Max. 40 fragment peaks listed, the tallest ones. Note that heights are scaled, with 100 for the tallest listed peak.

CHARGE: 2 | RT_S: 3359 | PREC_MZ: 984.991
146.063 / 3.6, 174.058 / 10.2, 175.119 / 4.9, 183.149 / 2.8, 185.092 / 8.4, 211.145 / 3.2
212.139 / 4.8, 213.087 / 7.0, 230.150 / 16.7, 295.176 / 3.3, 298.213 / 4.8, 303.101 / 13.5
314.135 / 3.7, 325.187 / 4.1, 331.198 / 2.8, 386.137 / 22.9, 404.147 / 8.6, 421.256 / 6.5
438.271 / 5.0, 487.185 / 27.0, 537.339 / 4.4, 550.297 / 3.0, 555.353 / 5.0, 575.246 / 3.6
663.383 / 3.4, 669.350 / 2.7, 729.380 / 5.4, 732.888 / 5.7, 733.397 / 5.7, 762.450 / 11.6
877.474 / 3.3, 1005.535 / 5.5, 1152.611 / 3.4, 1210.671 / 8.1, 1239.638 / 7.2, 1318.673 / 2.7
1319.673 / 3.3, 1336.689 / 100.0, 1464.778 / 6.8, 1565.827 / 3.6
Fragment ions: 175.12 is y(1) | 421.26 is y(3) | 550.30 is y(4) | 663.38 is y(5) | 762.45 is y(6) | 877.47 is y(7) | 1005.54 is y(8) | 1152.61 is y(9) | 1239.64 is y(10) | 1336.69 is y(11) | 1464.78 is y(12) | 732.89 is y(12)²⁺ | 1565.83 is y(13) | 174.06 is b(1) | 303.10 is b(2) | 404.15 is b(3) | 1318.67 is y(11)-H2O | 1319.67 is y(11)-NH3 | 386.14 is b(3)-H2O | 487.19 is b(4)-H2O | 146.06 is a(1) | 185.09 is internal-PS | 212.14 is internal-TK-H2O | 230.15 is internal-TK | 331.20 is internal-TTK | 575.25 is internal-PSFQD
ID: [+42.0106]-METTKPSFQDVLEFVR (99%)
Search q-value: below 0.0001; Residues whose order the peaks leave open: F14-V15

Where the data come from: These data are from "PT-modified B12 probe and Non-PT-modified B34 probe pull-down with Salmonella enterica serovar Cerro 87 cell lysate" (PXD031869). This sample is of Salmonella enterica subsp. enterica serovar Cerro origin. The protease here was trypsin. Note that the instrument was Q Exactive.